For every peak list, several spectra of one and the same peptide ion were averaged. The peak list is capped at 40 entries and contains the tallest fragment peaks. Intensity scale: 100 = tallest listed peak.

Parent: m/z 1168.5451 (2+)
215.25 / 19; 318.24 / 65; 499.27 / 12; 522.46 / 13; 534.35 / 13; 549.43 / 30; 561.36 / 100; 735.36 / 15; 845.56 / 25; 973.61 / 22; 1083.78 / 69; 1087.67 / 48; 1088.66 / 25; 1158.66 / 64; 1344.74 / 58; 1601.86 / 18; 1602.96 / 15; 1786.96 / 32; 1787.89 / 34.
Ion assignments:
a2 215.25
y3 318.24
y5 561.36
b6 735.36
y9 973.61
y10 1087.67
y10+i 1088.66
y11 1158.66
y12 1344.74
y14 1601.86
y14+i 1602.96
Possible peptides:
1. LESEFEEQWANEGILGWGNK, probability 90%
Modifications: none; Formula: C105H150N26O35; Calculated monoisotopic mass: 2335.0757 Da; Explained intensity: 66%

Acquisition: Source organism: Zea mays. Precursors were fragmented using HCD. Fragment tolerance: 0.5 m/z.